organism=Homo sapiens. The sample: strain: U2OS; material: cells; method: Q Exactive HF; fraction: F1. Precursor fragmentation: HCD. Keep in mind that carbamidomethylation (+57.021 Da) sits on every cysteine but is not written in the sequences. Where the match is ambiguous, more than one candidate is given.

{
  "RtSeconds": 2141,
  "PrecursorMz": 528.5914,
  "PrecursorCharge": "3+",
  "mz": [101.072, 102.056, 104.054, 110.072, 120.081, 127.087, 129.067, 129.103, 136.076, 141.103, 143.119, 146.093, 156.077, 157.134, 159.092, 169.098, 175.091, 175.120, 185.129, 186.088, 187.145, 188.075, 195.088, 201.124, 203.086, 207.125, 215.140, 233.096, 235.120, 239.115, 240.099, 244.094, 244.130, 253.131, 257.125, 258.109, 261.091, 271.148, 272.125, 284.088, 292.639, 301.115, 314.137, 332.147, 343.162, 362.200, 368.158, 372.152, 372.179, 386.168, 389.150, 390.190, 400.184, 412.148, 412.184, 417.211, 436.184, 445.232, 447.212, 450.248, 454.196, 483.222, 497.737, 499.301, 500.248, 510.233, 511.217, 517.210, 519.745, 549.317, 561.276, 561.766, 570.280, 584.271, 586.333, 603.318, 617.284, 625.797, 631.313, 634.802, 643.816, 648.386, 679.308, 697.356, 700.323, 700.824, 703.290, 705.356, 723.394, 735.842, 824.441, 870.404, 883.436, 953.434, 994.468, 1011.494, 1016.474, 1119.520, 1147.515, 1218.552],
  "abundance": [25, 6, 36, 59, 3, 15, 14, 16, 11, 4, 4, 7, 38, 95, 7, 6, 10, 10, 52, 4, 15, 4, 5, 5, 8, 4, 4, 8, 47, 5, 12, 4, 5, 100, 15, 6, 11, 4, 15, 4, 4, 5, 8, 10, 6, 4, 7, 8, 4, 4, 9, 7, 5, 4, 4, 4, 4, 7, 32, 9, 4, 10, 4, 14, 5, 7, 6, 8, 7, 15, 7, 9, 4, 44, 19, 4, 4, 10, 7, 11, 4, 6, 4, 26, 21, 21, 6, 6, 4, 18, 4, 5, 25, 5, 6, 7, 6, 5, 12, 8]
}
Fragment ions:
m/z 156.077: y(1)
m/z 253.131: y(2)
m/z 390.190: y(3)
m/z 447.212: y(4)
m/z 584.271: y(5)
m/z 292.639: y(5)++
m/z 697.356: y(6)
m/z 883.436: y(7)
m/z 1011.494: y(8)
m/z 570.280: y(9)++
m/z 634.802: y(10)++
m/z 700.323: y(11)++
m/z 735.842: y(12)++
m/z 185.129: b(2)
m/z 235.120: y(2)-H2O
m/z 372.179: y(3)-H2O
m/z 994.468: y(8)-NH3
m/z 497.737: y(8)-NH3++
m/z 561.766: y(9)-NH3++
m/z 625.797: y(10)-H2O++
m/z 157.134: a(2)
m/z 175.091: internal-AM-CO
m/z 195.088: internal-HG
m/z 203.086: internal-AM
m/z 233.096: internal-ME-CO
m/z 240.099: internal-EQ-H2O
m/z 257.125: internal-QQ
m/z 258.109: internal-EQ
m/z 261.091: internal-ME
m/z 332.147: internal-HGH
m/z 368.158: internal-EQQ-H2O
m/z 386.168: internal-EQQ
m/z 389.150: internal-MEQ
m/z 445.232: internal-LHGH
m/z 517.210: internal-MEQQ
m/z 101.072: Imm-Q
m/z 102.056: Imm-E
m/z 104.054: Imm-M
m/z 110.072: Imm-H
m/z 159.092: Imm-W
m/z 700.824: y(11)++ isotope
Putative IDs: {"LAMEQQWLHGHPH": "firm, 99%"}
Calculated mass: 1582.7463 Da | Precursor error: +3.8 ppm | Bonds covered: 12 of 12